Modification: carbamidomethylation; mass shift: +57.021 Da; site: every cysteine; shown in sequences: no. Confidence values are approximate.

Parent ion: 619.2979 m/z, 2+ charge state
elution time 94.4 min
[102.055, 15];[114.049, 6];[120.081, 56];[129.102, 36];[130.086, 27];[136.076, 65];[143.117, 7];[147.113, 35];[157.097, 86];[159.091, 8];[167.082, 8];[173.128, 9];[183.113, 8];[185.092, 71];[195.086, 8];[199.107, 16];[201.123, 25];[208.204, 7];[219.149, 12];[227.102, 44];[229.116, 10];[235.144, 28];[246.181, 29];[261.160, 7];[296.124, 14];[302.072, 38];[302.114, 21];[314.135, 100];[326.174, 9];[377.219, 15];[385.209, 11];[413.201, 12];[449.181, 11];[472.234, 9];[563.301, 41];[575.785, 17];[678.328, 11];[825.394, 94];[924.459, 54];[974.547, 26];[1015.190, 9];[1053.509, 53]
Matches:
* SPEVFDWMVK 99%
Modifications: none | Chemical formula: C58H84N12O16S | Mass error: -2.9 ppm | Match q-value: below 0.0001 | Measured neutral mass: 1236.581 Da
Assignments:
[102.055, 15] "imm(E)";[114.049, 6] "?";[120.081, 56] "imm(F)";[129.102, 36] "y1-H2O";[130.086, 27] "y1-NH3";[136.076, 65] "?";[143.117, 7] "?";[147.113, 35] "y1";[157.097, 86] "a2";[159.091, 8] "imm(W)";[167.082, 8] "b2-H2O";[173.128, 9] "?";[183.113, 8] "?";[185.092, 71] "b2";[195.086, 8] "?";[199.107, 16] "int. PE-CO";[201.123, 25] "int. EV-CO";[208.204, 7] "?";[219.149, 12] "?";[227.102, 44] "int. PE";[229.116, 10] "int. EV";[235.144, 28] "?";[246.181, 29] "y2";[261.160, 7] "?";[296.124, 14] "b3-H2O";[302.072, 38] "?";[302.114, 21] "int. DW";[314.135, 100] "b3";[326.174, 9] "?";[377.219, 15] "y3";[385.209, 11] "a4";[413.201, 12] "b4";[449.181, 11] "int. FDW";[472.234, 9] "?";[563.301, 41] "y4";[575.785, 17] "y9^2";[678.328, 11] "y5";[825.394, 94] "y6";[924.459, 54] "y7";[974.547, 26] "?";[1015.190, 9] "?";[1053.509, 53] "y8"

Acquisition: Source species: Arabidopsis thaliana. Atlas of the proteome and phosphoproteome of 30 tissues of Arabidopsis thaliana Col-0, with protein complex profiling by size-exclusion chromatography in leaf, flower and root, and a seed protein chase experiment with cycloheximide or MG132 over 8 to 24 h. Each sample was deeply fractionated offline, so runs are fractions of samples. Sample details: strain: Columbia-0; genotype: wild type. Digestion of the proteins employed trypsin. Data were collected with HCD fragmentation on Q Exactive HF.